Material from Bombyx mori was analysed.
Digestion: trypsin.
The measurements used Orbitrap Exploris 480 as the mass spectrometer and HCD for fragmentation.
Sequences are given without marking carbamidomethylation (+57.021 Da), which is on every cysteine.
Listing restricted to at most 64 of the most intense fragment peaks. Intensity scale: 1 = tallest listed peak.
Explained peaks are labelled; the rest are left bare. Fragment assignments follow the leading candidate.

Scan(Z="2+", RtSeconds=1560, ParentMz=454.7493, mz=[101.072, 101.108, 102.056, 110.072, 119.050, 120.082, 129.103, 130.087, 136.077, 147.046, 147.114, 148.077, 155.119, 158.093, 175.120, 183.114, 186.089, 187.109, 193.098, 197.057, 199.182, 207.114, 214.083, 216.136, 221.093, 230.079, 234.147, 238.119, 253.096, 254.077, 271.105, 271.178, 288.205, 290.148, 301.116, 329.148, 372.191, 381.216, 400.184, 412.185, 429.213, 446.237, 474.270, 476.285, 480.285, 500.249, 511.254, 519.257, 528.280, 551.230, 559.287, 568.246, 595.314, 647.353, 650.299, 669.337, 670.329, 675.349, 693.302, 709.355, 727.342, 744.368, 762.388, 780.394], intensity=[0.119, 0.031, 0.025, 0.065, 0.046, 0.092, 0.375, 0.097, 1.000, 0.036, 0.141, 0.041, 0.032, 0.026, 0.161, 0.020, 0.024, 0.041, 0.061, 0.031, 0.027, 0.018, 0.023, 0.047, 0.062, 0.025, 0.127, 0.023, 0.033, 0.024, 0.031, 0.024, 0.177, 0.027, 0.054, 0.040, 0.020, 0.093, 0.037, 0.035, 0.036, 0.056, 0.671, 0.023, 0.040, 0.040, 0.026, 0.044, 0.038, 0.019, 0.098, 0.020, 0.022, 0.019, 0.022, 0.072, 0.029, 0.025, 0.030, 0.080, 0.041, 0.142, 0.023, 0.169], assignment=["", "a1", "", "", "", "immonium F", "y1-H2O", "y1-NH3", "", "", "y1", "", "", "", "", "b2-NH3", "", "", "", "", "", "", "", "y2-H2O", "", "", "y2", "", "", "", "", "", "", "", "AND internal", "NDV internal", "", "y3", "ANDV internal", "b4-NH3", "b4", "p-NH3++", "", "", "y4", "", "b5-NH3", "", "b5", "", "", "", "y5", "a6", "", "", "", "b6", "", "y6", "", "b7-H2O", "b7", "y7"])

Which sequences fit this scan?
{"KANDVFSK": "99%"}

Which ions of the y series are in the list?
y1, y2, y3, y4, y5, y6 and y7.